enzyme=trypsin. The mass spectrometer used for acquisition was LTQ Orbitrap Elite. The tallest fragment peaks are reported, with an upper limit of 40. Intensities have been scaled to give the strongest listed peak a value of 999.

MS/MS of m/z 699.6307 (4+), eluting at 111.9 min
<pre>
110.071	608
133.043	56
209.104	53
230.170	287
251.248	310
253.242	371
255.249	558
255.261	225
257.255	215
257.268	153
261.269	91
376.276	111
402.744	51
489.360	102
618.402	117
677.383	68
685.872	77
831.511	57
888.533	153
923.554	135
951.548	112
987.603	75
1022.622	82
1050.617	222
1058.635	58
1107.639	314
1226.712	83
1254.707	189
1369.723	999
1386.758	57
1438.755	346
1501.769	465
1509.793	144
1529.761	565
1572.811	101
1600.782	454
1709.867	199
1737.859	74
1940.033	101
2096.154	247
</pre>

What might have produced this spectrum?
1) [+229.1629]-K[+229.1629]GC[+57.0215]FVGFDC[+57.0215]AHAVGNVELK[+229.1629] [near certain]

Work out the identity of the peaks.
imm H = 110.071; imm C(cam) = 133.043; internal-AH = 209.104; intact tag = 230.170; y1 = 376.276; b3(2+) = 402.744; y2 = 489.360; y3 = 618.402; y5 = 831.511; y6 = 888.533; a4 = 923.554; b4 = 951.548; y7 = 987.603; a5 = 1022.622; b5 = 1050.617; y8 = 1058.635; b6 = 1107.639; a7 = 1226.712; b7 = 1254.707; b8 = 1369.723; a9 = 1501.769; b9 = 1529.761; a11 = 1709.867; b11 = 1737.859